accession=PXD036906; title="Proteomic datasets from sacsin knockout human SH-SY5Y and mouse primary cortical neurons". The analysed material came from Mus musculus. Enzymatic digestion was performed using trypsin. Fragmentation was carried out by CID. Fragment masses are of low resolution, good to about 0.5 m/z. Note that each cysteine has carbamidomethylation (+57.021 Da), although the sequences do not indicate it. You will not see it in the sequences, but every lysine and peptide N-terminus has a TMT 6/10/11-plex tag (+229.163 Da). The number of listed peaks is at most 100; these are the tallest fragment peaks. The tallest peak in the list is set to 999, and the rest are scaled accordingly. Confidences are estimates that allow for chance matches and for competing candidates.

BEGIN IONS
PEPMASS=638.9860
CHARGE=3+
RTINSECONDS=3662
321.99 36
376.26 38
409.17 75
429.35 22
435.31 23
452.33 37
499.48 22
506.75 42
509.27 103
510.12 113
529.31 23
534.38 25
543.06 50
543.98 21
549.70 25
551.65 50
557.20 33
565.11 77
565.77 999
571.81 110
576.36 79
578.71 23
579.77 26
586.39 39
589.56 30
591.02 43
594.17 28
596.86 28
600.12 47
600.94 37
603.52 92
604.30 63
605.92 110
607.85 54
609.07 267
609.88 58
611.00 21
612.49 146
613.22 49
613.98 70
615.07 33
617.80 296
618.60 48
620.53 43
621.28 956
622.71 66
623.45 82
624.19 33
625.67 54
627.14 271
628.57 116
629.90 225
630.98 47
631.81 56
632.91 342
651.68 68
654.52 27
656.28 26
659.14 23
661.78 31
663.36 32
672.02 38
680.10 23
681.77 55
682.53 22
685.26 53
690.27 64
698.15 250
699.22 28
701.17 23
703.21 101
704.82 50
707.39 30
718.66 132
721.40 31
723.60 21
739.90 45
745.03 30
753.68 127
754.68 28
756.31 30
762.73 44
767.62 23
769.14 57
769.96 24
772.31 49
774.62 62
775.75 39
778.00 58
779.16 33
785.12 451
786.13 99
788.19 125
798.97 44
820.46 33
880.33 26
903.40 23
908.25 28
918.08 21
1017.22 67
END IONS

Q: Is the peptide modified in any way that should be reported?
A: No, there is none to report.

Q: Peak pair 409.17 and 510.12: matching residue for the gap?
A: Difference 100.95, in line with threonine (T) (residue mass 101.05).

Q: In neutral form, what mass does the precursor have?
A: It is 1913.936 Da, since (m/z − 1.00728) × 3 gives that value.

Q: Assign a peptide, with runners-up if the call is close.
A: LSQSEENISGMTSFR 0.99

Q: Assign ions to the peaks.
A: {"b(8)++": 565.77, "y(7)+": 785.12, "p-H2O+++": 632.91, "b(9)++": 609.07, "y(6)+": 698.15, "b(12)++": 753.68, "b(13)-H2O++": 788.19, "y(4)+": 510.12, "b(7)++": 509.27, "b(11)++": 703.21, "y(7)+ M+1": 786.13, "y(3)+": 409.17, "y(2)+": 321.99, "y(6)+ M+1": 699.22, "b(6)+": 903.40}

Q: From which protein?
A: E3 ubiquitin-protein ligase MYCBP2 (Mycbp2, Q7TPH6), residues 1642 to 1656.

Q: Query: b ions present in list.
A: b6, b7, b8, b9, b11 and b12.

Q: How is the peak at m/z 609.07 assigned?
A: m/z 609.07: b(9)++, the first 9 residues (LSQSEENIS), charge 2+.